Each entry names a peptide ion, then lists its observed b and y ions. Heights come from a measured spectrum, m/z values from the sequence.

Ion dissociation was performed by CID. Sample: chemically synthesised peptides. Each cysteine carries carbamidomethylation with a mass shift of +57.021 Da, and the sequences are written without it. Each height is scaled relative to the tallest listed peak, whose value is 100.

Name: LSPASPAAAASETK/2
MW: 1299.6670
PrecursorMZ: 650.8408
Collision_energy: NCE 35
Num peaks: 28
201.123 1 b2
248.160 1 y2
298.176 1 b3
339.177 1 y7 2+
369.213 1 b4
377.203 1 y3
456.245 3 b5
464.235 1 y4
466.738 1 y10 2+
535.272 1 y5
550.783 100 y12 2+
553.298 1 b6
594.299 3 y13 2+
606.309 1 y6
624.335 1 b7
677.346 1 y7
695.372 1 b8
748.384 1 y8
766.409 1 b9
837.446 1 b10
845.436 11 y9
924.479 1 b11
932.468 5 y10
1003.505 1 y11
1053.521 1 b12
1100.558 4 y12
1154.569 1 b13
1187.590 1 y13

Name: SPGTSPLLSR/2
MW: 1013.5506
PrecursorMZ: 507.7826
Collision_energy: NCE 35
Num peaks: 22
175.119 2 y1
185.092 14 b2
242.114 10 b3
262.151 12 y2
293.190 8 y5 2+
336.706 6 y6 2+
343.161 27 b4
375.235 9 y3
387.229 1 y7 2+
415.740 1 y8 2+
430.193 25 b5
464.267 87 y9 2+
488.319 3 y4
527.246 1 b6
585.372 100 y5
640.330 3 b7
672.404 89 y6
753.414 4 b8
773.452 20 y7
830.473 65 y8
840.446 2 b9
927.526 4 y9

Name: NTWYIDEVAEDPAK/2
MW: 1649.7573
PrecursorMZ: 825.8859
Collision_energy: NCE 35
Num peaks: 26
315.203 45 y3
365.193 3 y7 2+
402.177 27 b3
430.230 45 y4
487.227 7 y9 2+
543.769 1 y10 2+
559.272 51 y5
565.241 30 b4
625.301 6 y11 2+
630.309 65 y6
678.325 29 b5
718.341 59 y12 2+
729.378 34 y7
768.864 18 y13 2+
858.420 30 y8
922.394 14 b7
973.447 92 y9
1021.463 32 b8
1086.531 85 y10
1092.500 20 b9
1221.542 49 b10
1249.595 100 y11
1336.569 22 b11
1433.622 1 b12
1435.674 33 y12
1504.659 39 b13

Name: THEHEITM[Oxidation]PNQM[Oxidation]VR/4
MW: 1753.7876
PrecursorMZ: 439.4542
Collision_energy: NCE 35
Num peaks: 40
137.597 1 y2 2+
169.077 1 b4 3+
175.119 7 y1
211.115 1 y3 2+
212.091 8 b5 3+
239.114 2 b2
253.111 1 b4 2+
274.187 10 y2
275.144 5 y4 2+
317.633 3 b5 2+
332.480 4 b8 3+
364.831 1 b9 3+
368.156 2 b3
374.175 2 b6 2+
380.692 4 y6 2+
402.845 100 b10 3+
421.223 29 y3
424.698 10 b7 2+
445.531 5 b11 3+
454.210 1 y7 2+
463.220 1 y11 3+
494.543 16 b12 3+
498.216 27 b8 2+
504.734 1 y8 2+
505.215 2 b4
506.234 2 y12 3+
527.566 3 b13 3+
549.281 40 y4
561.276 1 y9 2+
603.764 8 b10 2+
634.258 1 b5
663.324 1 y5
667.793 2 b11 2+
694.326 1 y11 2+
741.311 2 b12 2+
747.342 1 b6
760.377 1 y6
848.390 1 b7
907.412 1 y7
995.425 1 b8

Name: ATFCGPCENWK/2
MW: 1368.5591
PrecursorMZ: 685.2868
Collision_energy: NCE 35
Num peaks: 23
320.160 1 b3
333.192 7 y2
368.658 1 y5 2+
417.184 2 y6 2+
445.695 1 y7 2+
447.235 12 y3
480.191 12 b4
525.710 28 y8 2+
537.213 5 b5
576.278 8 y4
599.244 92 y9 2+
634.265 1 b6
649.768 8 y10 2+
736.308 2 y5
794.296 3 b7
833.361 39 y6
890.383 100 y7
923.339 6 b8
1037.381 6 b9
1050.413 36 y8
1197.482 9 y9
1223.461 8 b10
1298.529 1 y10

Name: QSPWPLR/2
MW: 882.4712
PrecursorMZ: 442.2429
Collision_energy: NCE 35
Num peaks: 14
175.119 3 y1
216.098 15 b2
286.171 1 y4 2+
288.203 3 y2
313.151 1 b3
334.698 58 y5 2+
378.214 1 y6 2+
385.256 100 y3
499.230 2 b4
571.335 4 y4
596.283 1 b5
668.388 43 y5
709.367 1 b6
755.420 1 y6

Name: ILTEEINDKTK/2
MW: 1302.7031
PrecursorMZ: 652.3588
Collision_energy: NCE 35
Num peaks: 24
227.175 8 b2
248.160 6 y2
303.166 1 y5 2+
328.223 5 b3
376.255 20 y3
424.230 3 y7 2+
457.266 3 b4
488.751 3 y8 2+
491.282 6 y4
539.275 100 y9 2+
579.306 3 b10 2+
586.308 12 b5
595.817 38 y10 2+
605.325 24 y5
699.392 4 b6
718.409 25 y6
813.435 3 b7
847.452 28 y7
928.462 18 b8
976.495 23 y8
1056.557 4 b9
1077.542 66 y9
1157.605 7 b10
1190.626 1 y10